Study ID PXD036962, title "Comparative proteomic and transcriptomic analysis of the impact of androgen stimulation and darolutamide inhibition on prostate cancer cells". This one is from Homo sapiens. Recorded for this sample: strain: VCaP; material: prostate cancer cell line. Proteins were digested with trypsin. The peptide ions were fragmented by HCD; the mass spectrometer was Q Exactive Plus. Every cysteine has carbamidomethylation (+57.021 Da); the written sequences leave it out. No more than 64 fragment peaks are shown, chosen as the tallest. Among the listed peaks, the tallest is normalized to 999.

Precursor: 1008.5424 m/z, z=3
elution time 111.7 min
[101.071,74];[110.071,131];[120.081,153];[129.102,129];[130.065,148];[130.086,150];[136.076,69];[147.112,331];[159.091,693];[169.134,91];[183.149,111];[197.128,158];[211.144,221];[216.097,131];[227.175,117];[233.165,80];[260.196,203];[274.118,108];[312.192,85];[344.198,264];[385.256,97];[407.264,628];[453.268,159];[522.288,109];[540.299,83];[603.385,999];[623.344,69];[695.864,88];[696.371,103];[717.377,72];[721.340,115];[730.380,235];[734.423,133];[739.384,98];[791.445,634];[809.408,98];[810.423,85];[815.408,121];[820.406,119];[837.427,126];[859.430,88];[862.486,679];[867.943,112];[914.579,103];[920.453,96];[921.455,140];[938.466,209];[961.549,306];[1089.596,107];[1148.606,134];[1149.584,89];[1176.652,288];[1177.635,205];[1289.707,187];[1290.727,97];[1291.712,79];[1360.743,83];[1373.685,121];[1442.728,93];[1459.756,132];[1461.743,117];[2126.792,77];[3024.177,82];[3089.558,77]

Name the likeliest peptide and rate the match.
1. QEPFHVVTPLLESWALSQVAGMPVFLK [secure, 99%]

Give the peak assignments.
a1 (101.071), Imm-H (110.071), Imm-F (120.081), y1-H2O (129.102), y1-NH3 (130.086), y1 (147.112), Imm-W (159.091), internal PV-CO (169.134), internal PL-CO (183.149), internal PV (197.128), internal PL (211.144), internal SQ (216.097), internal LL (227.175), y2 (260.196), internal SW (274.118), internal TPL (312.192), internal PVF (344.198), y3 (407.264), internal PLLE (453.268), internal PLLES (540.299), y5 (603.385), b12^2 (695.864), b12^2 13C (696.371), b13-H2O^2 (730.380), y6 (734.423), b13^2 (739.384), y7 (791.445), b7-NH3 (820.406), b7 (837.427), b15-NH3^2 (859.430), y8 (862.486), b15^2 (867.943), b8-H2O (920.453), b8-NH3 (921.455), b8 (938.466), y9 (961.549), y10 (1089.596), b10 (1148.606), y11 (1176.652), y12 (1289.707), y13 (1360.743), b12-NH3 (1373.685), b13-H2O (1459.756)

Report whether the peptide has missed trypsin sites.
No, none.